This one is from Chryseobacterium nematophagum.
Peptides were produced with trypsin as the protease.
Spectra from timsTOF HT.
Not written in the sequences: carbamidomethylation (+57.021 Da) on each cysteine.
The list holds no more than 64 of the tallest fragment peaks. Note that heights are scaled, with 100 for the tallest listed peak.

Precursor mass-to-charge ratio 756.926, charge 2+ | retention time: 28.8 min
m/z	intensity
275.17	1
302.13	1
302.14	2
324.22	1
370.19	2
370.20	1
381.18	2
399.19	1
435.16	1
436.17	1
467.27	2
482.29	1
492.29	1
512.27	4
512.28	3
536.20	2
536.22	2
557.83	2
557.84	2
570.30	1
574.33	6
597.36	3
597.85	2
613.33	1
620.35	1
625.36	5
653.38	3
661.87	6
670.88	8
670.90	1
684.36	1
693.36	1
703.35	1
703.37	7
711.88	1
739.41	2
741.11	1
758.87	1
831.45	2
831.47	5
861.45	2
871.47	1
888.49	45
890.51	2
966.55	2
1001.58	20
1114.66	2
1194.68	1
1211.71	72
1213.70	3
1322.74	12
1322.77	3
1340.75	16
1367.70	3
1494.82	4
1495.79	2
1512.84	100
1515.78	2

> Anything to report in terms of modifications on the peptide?
No, none to report.

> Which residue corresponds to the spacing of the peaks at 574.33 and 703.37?
A gap of 129.04 fits glutamate (E), residue mass 129.04.

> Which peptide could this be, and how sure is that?
TAEPLIGKENAITR (prob. 99%)

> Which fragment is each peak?
b3 = 302.14, b4-H2O = 381.18, b4 = 399.19, y9-H2O^2+ = 492.29, b5 = 512.27, y10^2+ = 557.83, y5 = 574.33, y11-H2O^2+ = 597.36, y11-NH3^2+ = 597.85, b6 = 625.36, y12-H2O^2+ = 661.87, y12^2+ = 670.88, y6 = 703.37, y7 = 831.47, y8-NH3 = 871.47, y8 = 888.49, y9 = 1001.58, y10 = 1114.66, y11-NH3 = 1194.68, y11 = 1211.71, y12-H2O = 1322.74, y12 = 1340.75, prec = 1512.84

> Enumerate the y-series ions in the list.
y5, y6, y7, y8, y9, y10, y11 and y12.